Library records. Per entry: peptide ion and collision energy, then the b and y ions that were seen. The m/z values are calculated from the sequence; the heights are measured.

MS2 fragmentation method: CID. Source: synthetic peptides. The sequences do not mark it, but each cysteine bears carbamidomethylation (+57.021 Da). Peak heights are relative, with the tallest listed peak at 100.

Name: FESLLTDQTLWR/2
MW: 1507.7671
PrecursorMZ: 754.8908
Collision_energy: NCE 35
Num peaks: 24
277.118 11 b2+
361.198 29 y2+
364.150 8 b3+
460.235 2 y7++
474.282 16 y3+
477.234 6 b4+
516.777 3 y8++
573.319 3 y9++
575.330 22 y4+
590.318 19 b5+
616.835 10 y10++
691.366 9 b6+
703.389 15 y5+
806.393 6 b7+
818.416 37 y6+
919.463 100 y7+
934.452 12 b8+
1032.547 50 y8+
1035.499 9 b9+
1145.631 10 y9+
1148.583 17 b10+
1232.663 26 y10+
1334.663 10 b11+
1361.706 1 y11+

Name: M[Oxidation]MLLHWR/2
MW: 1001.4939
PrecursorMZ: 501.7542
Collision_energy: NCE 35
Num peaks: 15
175.119 43 y1+
279.083 34 b2+
306.174 4 y4++
361.198 58 y2+
362.716 23 y5++
392.167 56 b3+
414.698 13 b6++
428.237 16 y6++
498.257 9 y3+
505.251 1 b4+
611.341 67 y4+
642.310 27 b5+
724.425 100 y5+
828.390 24 b6+
855.466 11 y6+

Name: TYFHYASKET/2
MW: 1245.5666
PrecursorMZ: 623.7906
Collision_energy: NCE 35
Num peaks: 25
249.108 2 y2+
265.118 8 b2+
268.140 1 y5++
349.671 1 y6++
377.203 2 y3+
392.177 1 b6++
412.187 2 b3+
418.201 5 y7++
435.693 1 b7++
464.235 6 y4+
491.735 23 y8++
499.740 7 b8++
535.272 8 y5+
549.246 10 b4+
564.261 100 b9++
573.267 11 y9++
698.336 17 y6+
712.309 10 b5+
783.346 12 b6+
835.394 17 y7+
870.378 9 b7+
982.463 14 y8+
998.473 17 b8+
1127.516 2 b9+
1145.526 1 y9+

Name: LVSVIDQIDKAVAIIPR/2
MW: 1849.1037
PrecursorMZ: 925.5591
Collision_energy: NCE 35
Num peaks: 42
272.172 9 y2+
300.192 5 b3+
385.256 29 y3+
399.260 5 b4+
434.292 1 y8++
498.340 13 y4+
512.344 5 b5+
548.348 1 y10++
556.322 2 b10++
569.377 54 y5+
591.840 2 b11++
612.377 14 y11++
627.371 12 b6+
641.374 2 b12++
668.445 35 y6+
669.891 21 y12++
676.893 2 b13++
726.433 42 y13++
733.435 1 b14++
739.482 55 y7+
755.430 10 b7+
775.967 20 y14++
789.977 71 b15++
819.483 99 y15++
838.503 1 b16++
867.577 100 y8+
868.514 56 b8+
982.604 87 y9+
983.541 54 b9+
1095.688 50 y10+
1111.636 3 b10+
1182.673 19 b11+
1223.747 57 y11+
1281.741 24 b12+
1338.774 68 y12+
1352.778 11 b13+
1451.858 32 y13+
1465.862 25 b14+
1550.927 2 y14+
1578.947 18 b15+
1637.958 5 y15+
1737.027 1 y16+

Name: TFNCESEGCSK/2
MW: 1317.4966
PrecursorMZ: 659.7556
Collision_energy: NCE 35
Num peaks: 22
234.145 7 y2+
249.123 20 b2+
334.139 1 y6++
363.166 4 b3+
394.175 8 y3+
451.197 37 y4+
478.676 5 y8++
523.197 9 b4+
535.698 89 y9++
580.240 18 y5+
609.232 15 y10++
652.240 18 b5+
667.272 36 y6+
739.272 3 b6+
796.314 37 y7+
868.314 6 b7+
925.336 3 b8+
956.345 43 y8+
1070.388 100 y9+
1085.366 6 b9+
1172.398 2 b10+
1217.456 1 y10+

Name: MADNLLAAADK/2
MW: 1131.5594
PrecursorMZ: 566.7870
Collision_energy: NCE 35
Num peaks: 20
203.085 14 b2+
262.140 12 y2+
318.112 9 b3+
333.177 22 y3+
404.214 44 y4+
432.155 7 b4+
465.748 2 y9++
475.251 67 y5+
501.267 4 y10++
545.239 40 b5+
588.335 100 y6+
658.323 17 b6+
701.419 17 y7+
729.360 11 b7+
800.397 10 b8+
815.462 17 y8+
871.434 12 b9+
930.489 76 y9+
986.461 5 b10+
1001.526 30 y10+